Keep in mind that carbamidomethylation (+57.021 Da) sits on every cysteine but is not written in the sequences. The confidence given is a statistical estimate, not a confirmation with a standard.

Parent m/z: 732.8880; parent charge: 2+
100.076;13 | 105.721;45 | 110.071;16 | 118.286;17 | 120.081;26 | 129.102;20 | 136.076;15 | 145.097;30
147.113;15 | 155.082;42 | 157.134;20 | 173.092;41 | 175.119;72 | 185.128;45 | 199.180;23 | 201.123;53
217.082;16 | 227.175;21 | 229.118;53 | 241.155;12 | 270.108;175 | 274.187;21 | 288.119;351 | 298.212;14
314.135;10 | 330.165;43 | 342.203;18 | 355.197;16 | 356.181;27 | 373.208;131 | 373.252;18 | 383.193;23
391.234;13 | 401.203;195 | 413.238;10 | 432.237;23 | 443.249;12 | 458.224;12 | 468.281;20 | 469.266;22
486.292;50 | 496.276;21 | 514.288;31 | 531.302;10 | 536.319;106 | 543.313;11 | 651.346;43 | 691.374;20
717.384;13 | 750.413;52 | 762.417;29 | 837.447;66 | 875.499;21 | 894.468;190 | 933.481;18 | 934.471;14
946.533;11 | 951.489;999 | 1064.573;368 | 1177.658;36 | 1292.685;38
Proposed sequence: ATDLLGGSVDYVVR 99%
Modifications: none
Molecular formula: C64H105N17O22
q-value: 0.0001
Observed mass: 1463.761 Da
Peak annotations:
- Imm-Y, 136.076
- a2, 145.097
- b2-H2O, 155.082
- b2, 173.092
- y1, 175.119
- internal-LL-CO, 199.180
- internal-DL-CO, 201.123
- internal-TD, 217.082
- internal-LL, 227.175
- internal-DL, 229.118
- b3-H2O, 270.108
- y2, 274.187
- b3, 288.119
- internal-TDL, 330.165
- internal-DLL, 342.203
- a4, 373.208
- y3, 373.252
- b4-H2O, 383.193
- b4, 401.203
- internal-TDLL, 443.249
- a5, 486.292
- b5-H2O, 496.276
- b5, 514.288
- y4, 536.319
- y5, 651.346
- y6, 750.413
- y7, 837.447
- y8, 894.468
- y9-H2O, 933.481
- y9-NH3, 934.471
- y9, 951.489
- y10, 1064.573
- y11, 1177.658
- y12, 1292.685

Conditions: Digestion: trypsin. Data were collected with HCD fragmentation on Orbitrap Exploris 480.